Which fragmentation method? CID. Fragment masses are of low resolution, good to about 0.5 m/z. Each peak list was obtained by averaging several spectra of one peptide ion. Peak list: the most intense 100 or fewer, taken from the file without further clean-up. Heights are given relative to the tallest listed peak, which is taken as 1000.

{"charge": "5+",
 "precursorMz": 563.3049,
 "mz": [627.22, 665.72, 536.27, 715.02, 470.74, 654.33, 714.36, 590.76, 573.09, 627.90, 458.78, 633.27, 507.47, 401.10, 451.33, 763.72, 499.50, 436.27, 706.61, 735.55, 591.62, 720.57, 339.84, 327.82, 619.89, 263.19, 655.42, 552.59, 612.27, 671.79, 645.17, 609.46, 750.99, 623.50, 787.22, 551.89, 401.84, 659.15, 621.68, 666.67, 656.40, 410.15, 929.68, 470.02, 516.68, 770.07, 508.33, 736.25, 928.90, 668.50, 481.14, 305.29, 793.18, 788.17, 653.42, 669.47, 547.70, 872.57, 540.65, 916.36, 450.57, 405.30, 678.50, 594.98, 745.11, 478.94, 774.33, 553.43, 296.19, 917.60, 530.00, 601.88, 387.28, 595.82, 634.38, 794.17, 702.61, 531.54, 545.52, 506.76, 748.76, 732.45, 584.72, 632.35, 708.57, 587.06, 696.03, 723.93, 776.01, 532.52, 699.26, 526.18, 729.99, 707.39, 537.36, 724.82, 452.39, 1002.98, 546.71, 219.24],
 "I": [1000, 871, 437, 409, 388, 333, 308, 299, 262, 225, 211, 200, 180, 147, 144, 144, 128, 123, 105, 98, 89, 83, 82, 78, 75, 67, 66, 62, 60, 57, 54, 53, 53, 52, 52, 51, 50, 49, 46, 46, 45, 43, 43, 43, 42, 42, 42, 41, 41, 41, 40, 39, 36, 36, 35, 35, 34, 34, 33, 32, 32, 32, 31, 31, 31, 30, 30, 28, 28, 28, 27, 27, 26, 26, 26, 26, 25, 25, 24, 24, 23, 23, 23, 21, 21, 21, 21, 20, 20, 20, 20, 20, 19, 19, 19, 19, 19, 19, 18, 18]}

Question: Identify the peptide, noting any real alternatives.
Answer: [iTRAQ8plex]-MAFFDPSRPQDFLFISGTK[iTRAQ8plex]
Assignment confidence: confident, 99%

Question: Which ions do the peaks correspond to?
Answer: b1 at 436.27 | y1 at 451.33 | y1 M+1 at 452.39 | b5(2+) at 458.78 | b2 or b6(2+) at 507.47 | y3 at 609.46 | y14(3+) at 633.27 | b3 at 654.33 | b3 M+1 at 655.42 | y16(3+) at 720.57

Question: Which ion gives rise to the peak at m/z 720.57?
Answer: Peak at m/z 720.57, assigned y16(3+): the last 16 residues (FDPSRPQDFLFISGTK), charge 3+.

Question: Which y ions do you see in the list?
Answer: y1, y3, y14 and y16.